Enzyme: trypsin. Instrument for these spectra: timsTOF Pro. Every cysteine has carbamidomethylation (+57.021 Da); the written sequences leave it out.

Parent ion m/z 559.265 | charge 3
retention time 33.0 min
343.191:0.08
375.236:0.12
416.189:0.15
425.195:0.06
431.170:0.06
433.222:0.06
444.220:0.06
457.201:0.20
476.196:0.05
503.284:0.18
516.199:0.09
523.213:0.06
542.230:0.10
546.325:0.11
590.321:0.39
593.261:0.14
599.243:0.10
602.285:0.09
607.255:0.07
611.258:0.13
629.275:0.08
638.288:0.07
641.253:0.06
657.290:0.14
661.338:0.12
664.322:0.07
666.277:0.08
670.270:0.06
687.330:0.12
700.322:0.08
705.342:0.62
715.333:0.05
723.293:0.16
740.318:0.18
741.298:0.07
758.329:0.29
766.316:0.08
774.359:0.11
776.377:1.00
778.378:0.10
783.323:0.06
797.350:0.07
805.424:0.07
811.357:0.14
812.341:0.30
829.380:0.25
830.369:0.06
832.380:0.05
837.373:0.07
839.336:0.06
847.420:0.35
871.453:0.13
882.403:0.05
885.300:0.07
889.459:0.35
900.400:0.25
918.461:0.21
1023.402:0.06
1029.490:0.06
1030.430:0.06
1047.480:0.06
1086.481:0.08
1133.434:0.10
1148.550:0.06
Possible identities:
  GGVNEATEAAADSQSIR, probability 0.99
PTMs: none
Chemical formula: C66H110N22O29
Calculated monoisotopic mass: 1674.7809 Da
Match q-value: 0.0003
Observed mass: 1674.773 Da
Order taken from the database: G1-E5, S15-R17
Peak annotations: y7 at 776.377 | y6 at 705.342 | y5 at 590.321 | y8 at 847.420 | b9-NH3 at 812.341 | b8 at 758.329 | b10 at 900.400 | b9 at 829.380 | y9 at 918.461 | b5 at 457.201 | b8-H2O at 740.318 | y4 at 503.284 | b9-H2O at 811.357 | y6-H2O at 687.330 | y3 at 375.236 | b12 at 1086.481 | b7 at 629.275 | b8-NH3 at 741.298 | y11 at 1148.550 | y10-H2O at 1029.490 | y10 at 1047.480 | b10-H2O at 882.403